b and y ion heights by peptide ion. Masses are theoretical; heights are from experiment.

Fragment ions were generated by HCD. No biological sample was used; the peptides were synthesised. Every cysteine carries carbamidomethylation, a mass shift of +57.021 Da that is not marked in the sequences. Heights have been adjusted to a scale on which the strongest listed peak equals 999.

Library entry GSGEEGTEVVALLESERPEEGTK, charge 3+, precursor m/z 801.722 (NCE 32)
145.06	240	b2
147.11	280	y1
202.08	67	b3
248.16	80	y2
305.18	226	y3
331.12	226	b4
434.22	160	y4
516.75	93	y9 2+
637.81	213	y11 2+
660.32	253	y6
694.36	160	y12 2+
729.88	666	y13 2+
779.41	746	y14 2+
816.42	200	y7
828.94	466	y15 2+
893.47	506	y16 2+
943.99	293	y17 2+
945.42	160	b10
972.50	999	y18 2+
1032.50	373	y9
1037.02	586	y19 2+
1130.05	133	y21 2+
1161.54	453	y10
1274.62	426	y11
1387.71	186	y12
1458.74	400	y13
1557.81	213	y14

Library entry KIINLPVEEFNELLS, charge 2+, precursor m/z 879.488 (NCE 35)
219.13	320	y2
242.19	80	b2
332.22	20	y3
355.27	240	b3
389.76	20	b7 2+
469.31	150	b4
518.81	160	b9 2+
582.40	999	b5
592.34	80	b10 2+
649.36	130	b11 2+
679.45	50	b6
713.88	769	b12 2+
770.42	50	b13 2+
778.52	310	b7
907.56	280	b8
1036.60	539	b9
1176.58	10	y10
1183.67	270	b10
1297.72	100	b11
1426.76	150	b12
1539.84	30	b13

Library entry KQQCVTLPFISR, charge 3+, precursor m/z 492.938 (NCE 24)
262.15	10	y2
273.13	20	b4 2+
310.18	639	y5 2+
322.66	20	b5 2+
366.72	40	y6 2+
373.19	150	b6 2+
375.24	80	y3
385.22	20	b3
429.73	20	b7 2+
522.30	120	y4
545.25	50	b4
619.36	999	y5
644.32	60	b5
732.44	60	y6
745.37	190	b6
833.49	70	y7
858.45	210	b7

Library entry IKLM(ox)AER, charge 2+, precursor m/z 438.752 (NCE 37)
175.12	878	y1
242.19	182	b2
318.16	61	y5 2+
355.27	91	b3
375.20	333	y3
382.21	605	y6 2+
522.23	515	y4
635.32	999	y5
763.41	151	y6

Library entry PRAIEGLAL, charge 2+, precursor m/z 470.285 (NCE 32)
132.10	529	y1
203.14	400	y2
254.16	20	b2
284.17	20	b5 2+
312.68	80	b6 2+
325.20	20	b3
369.22	50	b7 2+
404.74	20	b8 2+
438.28	60	b4
567.32	90	b5
624.35	809	b6
737.43	999	b7
808.47	589	b8

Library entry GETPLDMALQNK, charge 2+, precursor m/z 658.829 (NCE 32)
147.11	90	y1
187.07	709	b2
261.16	280	y2
288.12	220	b3
389.21	170	y3
466.75	10	y8 2+
498.26	20	b5
502.30	230	y4
515.27	999	y9 2+
565.80	250	y10 2+
573.34	250	y5
704.38	290	y6
819.40	729	y7
928.44	30	b9
932.49	340	y8
1029.54	649	y9
1130.59	70	y10